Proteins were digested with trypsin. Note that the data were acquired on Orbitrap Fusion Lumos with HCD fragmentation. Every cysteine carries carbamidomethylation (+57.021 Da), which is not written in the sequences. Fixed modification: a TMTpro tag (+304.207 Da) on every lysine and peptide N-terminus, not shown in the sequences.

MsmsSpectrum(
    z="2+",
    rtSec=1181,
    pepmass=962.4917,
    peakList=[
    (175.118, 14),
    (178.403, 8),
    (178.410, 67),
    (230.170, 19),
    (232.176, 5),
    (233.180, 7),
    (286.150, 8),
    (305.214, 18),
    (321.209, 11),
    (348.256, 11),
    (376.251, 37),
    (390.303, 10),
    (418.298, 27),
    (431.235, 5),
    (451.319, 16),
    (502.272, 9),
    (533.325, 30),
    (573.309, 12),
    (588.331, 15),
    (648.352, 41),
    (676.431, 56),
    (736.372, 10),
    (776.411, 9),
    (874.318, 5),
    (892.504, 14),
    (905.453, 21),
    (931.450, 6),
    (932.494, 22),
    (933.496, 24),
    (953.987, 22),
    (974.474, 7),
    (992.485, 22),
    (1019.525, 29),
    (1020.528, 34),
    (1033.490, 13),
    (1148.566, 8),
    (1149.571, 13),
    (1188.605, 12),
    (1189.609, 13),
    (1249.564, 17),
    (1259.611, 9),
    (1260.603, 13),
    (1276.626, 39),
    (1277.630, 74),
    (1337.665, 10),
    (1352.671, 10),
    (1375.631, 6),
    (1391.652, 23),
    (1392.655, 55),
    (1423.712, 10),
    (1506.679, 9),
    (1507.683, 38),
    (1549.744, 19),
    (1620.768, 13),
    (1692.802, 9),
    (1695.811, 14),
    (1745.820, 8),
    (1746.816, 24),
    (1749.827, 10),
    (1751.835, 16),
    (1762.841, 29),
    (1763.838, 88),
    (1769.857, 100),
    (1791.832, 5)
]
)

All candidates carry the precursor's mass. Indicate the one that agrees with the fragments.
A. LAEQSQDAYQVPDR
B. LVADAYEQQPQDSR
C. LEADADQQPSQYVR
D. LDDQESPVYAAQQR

The answer is D. How many b and y ions match? 4 for A, 4 for B, 4 for C and 18 for D.

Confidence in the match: 0.99
Ions assigned: y1 at 175.118; y3 at 431.235; y4 at 502.272; y5 at 573.309; y6 at 736.372; y8 at 932.494; y9 at 1019.525; y10 at 1148.566; y11 at 1276.626; y12 at 1391.652; y13 at 1506.679; b1 at 418.298; b2 at 533.325; b3 at 648.352; b4 at 776.411; b5 at 905.453; b6 at 992.485; b8 at 1188.605; y2-17 at 286.150; b6-18 at 974.474; a1 at 390.303; intact tag at 305.214; y8 M+1 at 933.496; y9 M+1 at 1020.528; b8 M+1 at 1189.609